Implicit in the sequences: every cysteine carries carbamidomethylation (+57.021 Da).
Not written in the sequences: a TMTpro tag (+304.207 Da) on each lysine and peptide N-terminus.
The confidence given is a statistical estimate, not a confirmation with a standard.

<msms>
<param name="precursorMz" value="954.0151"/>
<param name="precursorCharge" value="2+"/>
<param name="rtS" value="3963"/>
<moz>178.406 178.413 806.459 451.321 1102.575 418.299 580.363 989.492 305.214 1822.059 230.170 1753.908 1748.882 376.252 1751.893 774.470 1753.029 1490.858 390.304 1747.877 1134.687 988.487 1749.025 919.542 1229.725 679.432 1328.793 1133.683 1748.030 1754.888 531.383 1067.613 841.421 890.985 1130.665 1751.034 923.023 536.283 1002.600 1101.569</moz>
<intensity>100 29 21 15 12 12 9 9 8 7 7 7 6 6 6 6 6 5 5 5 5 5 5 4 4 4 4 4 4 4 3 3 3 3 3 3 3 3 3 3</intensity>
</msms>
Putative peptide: ACFGTFLPEEK (0.99)
PTMs: only the fixed ones
Theoretical neutral mass: 1906.0156 Da
Backbone bonds with an ion: 7 of 10
Protein match: Succinate dehydrogenase assembly factor 3, mitochondrial (SDHAF3, Q9NRP4)
Position in protein: 79-89
Stretches of unproven order: F3-T5, P8-E9
Identified fragments:
305.214  tag ion
376.252  b1
451.321  y1
536.283  b2
580.363  y2
806.459  y4
841.421  b5
919.542  y5
988.487  b6
1101.569  b7

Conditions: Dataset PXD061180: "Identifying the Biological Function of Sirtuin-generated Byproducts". Organism of origin: Homo sapiens. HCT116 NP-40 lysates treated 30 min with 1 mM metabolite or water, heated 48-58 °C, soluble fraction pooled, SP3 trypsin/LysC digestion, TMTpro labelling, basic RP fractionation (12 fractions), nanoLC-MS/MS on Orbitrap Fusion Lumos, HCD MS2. Sample conditions: strain: HCT116; material: cell lysate; extract: soluble fraction after 48-58 °C heat gradient; multiplexed treatments: water control, O-acetyl-ADP-ribose, ADP-ribose, nicotinamide, NAD, AMP (1 mM each). Digestion protease: trypsin. The spectra come from Orbitrap Fusion Lumos, and fragmentation was by HCD.